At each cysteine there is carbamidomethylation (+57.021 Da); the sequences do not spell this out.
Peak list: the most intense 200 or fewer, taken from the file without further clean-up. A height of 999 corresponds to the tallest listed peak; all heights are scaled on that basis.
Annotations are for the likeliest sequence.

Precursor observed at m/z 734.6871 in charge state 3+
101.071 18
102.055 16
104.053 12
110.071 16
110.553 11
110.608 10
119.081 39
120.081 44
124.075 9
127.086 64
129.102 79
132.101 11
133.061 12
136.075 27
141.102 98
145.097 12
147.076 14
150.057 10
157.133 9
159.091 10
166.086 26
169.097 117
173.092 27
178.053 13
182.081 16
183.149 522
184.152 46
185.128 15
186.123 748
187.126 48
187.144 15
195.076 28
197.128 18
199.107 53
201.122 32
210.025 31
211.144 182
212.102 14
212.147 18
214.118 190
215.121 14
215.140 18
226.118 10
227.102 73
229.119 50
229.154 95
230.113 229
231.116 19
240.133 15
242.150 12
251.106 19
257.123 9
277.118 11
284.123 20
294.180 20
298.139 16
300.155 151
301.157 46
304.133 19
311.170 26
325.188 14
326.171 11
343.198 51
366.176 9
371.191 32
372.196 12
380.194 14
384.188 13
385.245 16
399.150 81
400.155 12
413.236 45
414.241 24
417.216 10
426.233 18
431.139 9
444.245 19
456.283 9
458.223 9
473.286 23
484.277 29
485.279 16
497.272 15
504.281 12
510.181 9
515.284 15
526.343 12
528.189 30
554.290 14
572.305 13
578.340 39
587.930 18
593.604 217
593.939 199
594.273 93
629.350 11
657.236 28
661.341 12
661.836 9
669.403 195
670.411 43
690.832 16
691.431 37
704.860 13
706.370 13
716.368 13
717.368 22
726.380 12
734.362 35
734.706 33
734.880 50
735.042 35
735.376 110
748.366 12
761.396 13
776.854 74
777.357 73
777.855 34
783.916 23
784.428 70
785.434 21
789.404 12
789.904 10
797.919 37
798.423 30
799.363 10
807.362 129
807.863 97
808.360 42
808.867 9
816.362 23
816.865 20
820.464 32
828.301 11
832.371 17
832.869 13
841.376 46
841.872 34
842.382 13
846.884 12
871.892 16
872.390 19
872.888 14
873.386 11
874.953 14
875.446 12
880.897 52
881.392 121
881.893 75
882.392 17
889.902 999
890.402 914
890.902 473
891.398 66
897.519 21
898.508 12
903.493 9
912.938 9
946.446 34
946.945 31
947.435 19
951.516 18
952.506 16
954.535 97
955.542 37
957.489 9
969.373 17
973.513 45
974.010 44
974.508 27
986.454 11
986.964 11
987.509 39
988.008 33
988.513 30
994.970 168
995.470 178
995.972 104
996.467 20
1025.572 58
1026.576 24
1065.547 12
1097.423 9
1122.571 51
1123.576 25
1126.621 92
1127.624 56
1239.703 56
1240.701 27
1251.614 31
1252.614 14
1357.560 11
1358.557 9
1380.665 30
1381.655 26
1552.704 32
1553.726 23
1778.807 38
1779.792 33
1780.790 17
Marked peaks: 166.086 -> y1 +F, 294.180 -> y2 +K, 578.340 -> y4 +RQ, 691.431 -> y5 +L, 820.464 -> y6 +E, 1065.547 -> y8 +NM, 1122.571 -> y9 +G, 1251.614 -> y10 +E, 1380.665 -> y11 +E, 690.832 -> y11(2+), 1552.704 -> y13 +GD, 776.854 -> y13(2+), 841.376 -> y14(2+) +E, 1778.807 -> y15 +P, 889.902 -> y15(2+), 946.446 -> y16(2+) +I, 994.970 -> y17(2+) +P, 214.118 -> b2 +NV, 311.170 -> b3 +P, 832.371 -> y14-H2O(2+), 880.897 -> y15-H2O(2+), 881.392 -> y15-NH3(2+), 986.454 -> y17-NH3(2+), 504.281 -> b5-NH3, 186.123 -> a2, 183.149 -> int PI-CO, 197.128 -> int VP, 199.107 -> int PE-CO, 211.144 -> int PI, 227.102 -> int PE, 284.123 -> int PEG, 399.150 -> int PEGD, 431.139 -> int EGDE, 526.343 -> int LRQK, 528.189 -> int PEGDE, 657.236 -> int PEGDEE, 101.071 -> immonium Q, 102.055 -> immonium E, 104.053 -> immonium M, 120.081 -> immonium F, 184.152 -> int PI-CO+i, 187.126 -> a2+i, 212.147 -> int PI+i, 215.121 -> b2+i, 400.155 -> int PEGD+i, 777.357 -> y13(2+)+i, 777.855 -> y13(2+)+2i, 832.869 -> y14-H2O(2+)+i, 841.872 -> y14(2+)+i, 881.893 -> y15-NH3(2+)+i, 882.392 -> y15-NH3(2+)+2i, 890.402 -> y15(2+)+i, 890.902 -> y15(2+)+2i, 891.398 -> y15(2+)+3i, 946.945 -> y16(2+)+i, 986.964 -> y17-NH3(2+)+i, 995.470 -> y17(2+)+i, 995.972 -> y17(2+)+2i, 996.467 -> y17(2+)+3i, 1123.576 -> y9+i, 1252.614 -> y10+i
Assignment: NVPIPEGDEEGNMELRQKF
Confidence in the match: secure
Not ruled out: none close
Modified residues: none; Theoretical neutral mass: 2201.0423 Da; Bond coverage: 14 of 18; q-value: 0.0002; Measured neutral mass: 2201.039 Da; Order not fixed by the main ion series: N1-V2, G7-D8, N12-M13, R16-Q17

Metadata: The specimen is from Homo sapiens. Sample details: material: prefrontal cortex, sarkosyl-insoluble filament extract; clinical group: FTLD-TDP type C; extract: sarkosyl-insoluble, chymotrypsin digest; fraction: 1. Proteolytic enzyme: chymotrypsin. Acquired on Q Exactive Plus with HCD.